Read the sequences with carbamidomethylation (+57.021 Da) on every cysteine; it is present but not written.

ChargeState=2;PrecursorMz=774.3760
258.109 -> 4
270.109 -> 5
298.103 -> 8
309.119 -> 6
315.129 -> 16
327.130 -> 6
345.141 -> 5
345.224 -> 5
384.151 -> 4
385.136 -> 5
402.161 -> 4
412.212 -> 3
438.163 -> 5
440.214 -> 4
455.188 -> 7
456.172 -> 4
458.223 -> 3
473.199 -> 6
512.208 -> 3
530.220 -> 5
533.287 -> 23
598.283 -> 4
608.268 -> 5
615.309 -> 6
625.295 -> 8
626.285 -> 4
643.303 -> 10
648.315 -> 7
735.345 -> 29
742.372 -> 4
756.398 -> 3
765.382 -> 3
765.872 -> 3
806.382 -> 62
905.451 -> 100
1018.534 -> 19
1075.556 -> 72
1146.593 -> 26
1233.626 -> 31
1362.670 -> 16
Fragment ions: {"y3": 345.22, "y5": 533.29, "y6": 648.32, "y7": 735.35, "y8": 806.38, "y9": 905.45, "y10": 1018.53, "y11": 1075.56, "y12": 1146.59, "y13": 1233.63, "y14": 1362.67, "b3": 315.13, "b4": 402.16, "b5": 473.20, "b6": 530.22, "b7": 643.30, "b8": 742.37, "b3-NH3": 298.10, "b4-H2O": 384.15, "b4-NH3": 385.14, "b5-H2O": 455.19, "b5-NH3": 456.17, "b6-H2O": 512.21, "b7-H2O": 625.30, "a7": 615.31, "internal QE": 258.11, "internal QES-H2O": 327.13, "internal QES": 345.14}
Sequences that fit:
1. GQESAGIVASDGMGLR, very strong
Elemental formula: C62H106N20O24S; Monoisotopic mass: 1546.7410 Da; Explained intensity: 91%; Protein: Amidophosphoribosyltransferase (purF, Q1DDB0); Taxon: Myxococcus xanthus; Stretches of unproven order: G1-Q2, G12-M13, G14-R16

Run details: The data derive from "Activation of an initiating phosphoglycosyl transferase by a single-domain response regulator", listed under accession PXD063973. Organism: Myxococcus xanthus DK 1622. The digesting enzyme was trypsin. Tandem mass spectra were obtained on Orbitrap Exploris 480 by means of HCD fragmentation.